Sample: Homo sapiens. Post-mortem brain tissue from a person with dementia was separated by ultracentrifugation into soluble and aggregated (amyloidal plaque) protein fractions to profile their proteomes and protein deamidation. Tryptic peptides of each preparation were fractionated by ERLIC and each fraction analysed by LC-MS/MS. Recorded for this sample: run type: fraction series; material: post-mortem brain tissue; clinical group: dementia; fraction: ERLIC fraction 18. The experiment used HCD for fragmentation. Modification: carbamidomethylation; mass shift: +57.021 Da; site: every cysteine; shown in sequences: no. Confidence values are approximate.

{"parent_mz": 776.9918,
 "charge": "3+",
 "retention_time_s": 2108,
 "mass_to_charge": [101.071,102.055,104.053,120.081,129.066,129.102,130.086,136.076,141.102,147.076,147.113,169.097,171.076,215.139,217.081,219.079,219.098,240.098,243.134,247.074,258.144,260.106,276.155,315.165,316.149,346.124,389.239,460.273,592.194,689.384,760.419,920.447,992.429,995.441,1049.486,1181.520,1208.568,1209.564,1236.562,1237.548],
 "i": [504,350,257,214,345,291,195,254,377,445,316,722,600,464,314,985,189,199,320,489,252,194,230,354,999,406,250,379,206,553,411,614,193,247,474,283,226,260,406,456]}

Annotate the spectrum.
mz,ion
101.071,Imm-Q
102.055,Imm-E
104.053,Imm-M
129.102,y1-18
130.086,y1-17
147.113,y1
219.079,a2
247.074,b2
258.144,y2-18
276.155,y2
316.149,int SVE
346.124,int SEE
389.239,y3
460.273,y4
592.194,b5
689.384,y6
760.419,y7
920.447,y8
1049.486,y9

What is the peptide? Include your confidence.
DMSEEMQQDSVECATQALEK - 0.99

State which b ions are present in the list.
b2 and b5.

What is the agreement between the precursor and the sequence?
The theoretical m/z is 776.9925, which gives an error of -0.9 ppm.

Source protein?
Dynein light chain 1, cytoplasmic (DYNLL1, P63167), residues 12 to 31.

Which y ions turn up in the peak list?
y1, y2, y3, y4, y6, y7, y8 and y9.